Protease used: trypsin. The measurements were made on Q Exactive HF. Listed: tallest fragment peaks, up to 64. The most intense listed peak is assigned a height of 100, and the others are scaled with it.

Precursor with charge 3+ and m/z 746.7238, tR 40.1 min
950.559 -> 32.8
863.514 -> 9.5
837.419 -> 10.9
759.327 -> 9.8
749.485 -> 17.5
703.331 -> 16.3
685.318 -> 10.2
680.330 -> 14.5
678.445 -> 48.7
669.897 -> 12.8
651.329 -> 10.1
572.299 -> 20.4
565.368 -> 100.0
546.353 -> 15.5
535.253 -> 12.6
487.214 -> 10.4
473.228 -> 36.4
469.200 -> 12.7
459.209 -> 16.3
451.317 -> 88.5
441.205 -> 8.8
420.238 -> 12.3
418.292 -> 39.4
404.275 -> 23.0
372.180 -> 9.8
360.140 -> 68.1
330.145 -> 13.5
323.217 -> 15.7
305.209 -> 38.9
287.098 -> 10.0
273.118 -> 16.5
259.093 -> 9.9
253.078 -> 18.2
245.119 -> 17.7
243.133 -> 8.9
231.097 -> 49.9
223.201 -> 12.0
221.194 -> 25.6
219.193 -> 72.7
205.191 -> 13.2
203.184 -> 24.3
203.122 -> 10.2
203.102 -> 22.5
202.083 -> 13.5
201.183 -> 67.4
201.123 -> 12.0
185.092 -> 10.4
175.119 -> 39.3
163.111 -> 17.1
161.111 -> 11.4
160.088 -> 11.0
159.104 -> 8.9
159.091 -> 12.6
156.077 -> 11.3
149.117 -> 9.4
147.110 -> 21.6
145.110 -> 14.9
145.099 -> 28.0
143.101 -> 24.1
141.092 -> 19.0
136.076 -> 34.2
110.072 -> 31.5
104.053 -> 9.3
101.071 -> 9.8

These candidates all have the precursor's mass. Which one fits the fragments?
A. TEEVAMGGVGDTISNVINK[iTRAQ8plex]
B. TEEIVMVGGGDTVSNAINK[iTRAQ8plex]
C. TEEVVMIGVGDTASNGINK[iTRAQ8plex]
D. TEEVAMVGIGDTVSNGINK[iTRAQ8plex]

The answer is B. Ion matches (b and y): 6 for A, 11 for B, 6 for C and 6 for D.

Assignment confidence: very strong, 99%
Ions assigned:
- y1, 451.317
- y2, 565.368
- y3, 678.445
- y4, 749.485
- y5, 863.514
- y6, 950.559
- b2, 231.097
- b3, 360.140
- b4, 473.228
- b5, 572.299
- b6, 703.331
- b6-H2O, 685.318
- a2, 203.102
- int SNA, 273.118
- int GGGD, 287.098
- M immonium, 104.053